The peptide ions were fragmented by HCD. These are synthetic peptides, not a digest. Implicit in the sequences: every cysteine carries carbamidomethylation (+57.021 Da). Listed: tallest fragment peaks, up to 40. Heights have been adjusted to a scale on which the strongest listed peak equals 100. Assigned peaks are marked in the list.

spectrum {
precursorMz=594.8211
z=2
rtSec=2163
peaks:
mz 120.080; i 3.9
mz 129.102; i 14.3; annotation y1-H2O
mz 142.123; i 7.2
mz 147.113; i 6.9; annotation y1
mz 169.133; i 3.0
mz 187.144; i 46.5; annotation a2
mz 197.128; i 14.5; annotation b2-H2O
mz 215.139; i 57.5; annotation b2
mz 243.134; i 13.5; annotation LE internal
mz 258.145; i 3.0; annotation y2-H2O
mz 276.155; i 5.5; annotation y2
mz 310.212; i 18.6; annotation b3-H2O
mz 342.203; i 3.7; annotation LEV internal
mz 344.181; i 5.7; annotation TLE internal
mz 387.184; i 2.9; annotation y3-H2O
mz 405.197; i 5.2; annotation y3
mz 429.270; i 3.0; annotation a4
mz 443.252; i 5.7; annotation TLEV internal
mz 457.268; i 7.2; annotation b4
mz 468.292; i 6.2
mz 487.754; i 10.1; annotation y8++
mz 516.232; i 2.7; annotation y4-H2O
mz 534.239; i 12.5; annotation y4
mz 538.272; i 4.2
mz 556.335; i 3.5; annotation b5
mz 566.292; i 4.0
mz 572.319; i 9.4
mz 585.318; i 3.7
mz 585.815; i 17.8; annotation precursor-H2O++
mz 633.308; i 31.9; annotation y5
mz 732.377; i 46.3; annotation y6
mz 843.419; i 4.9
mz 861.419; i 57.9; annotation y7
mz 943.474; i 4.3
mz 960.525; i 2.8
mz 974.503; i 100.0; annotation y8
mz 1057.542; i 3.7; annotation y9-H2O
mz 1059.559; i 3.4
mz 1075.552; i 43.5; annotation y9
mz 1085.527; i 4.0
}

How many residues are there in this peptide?
Number of residues: 10.

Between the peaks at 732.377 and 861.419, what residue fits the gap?
The peaks are 129.042 apart, matching glutamate (E) with residue mass 129.043.

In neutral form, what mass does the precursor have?
First m/z − 1.00728, then × 2: 1187.628 Da.

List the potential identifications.
ITLEVVEEEK
Confidence: almost certain, 99%

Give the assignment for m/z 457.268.
At m/z 457.268: b4, corresponding to the first 4 residues (ITLE), charge 1+.

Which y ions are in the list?
y1, y2, y3, y4, y5, y6, y7, y8 and y9.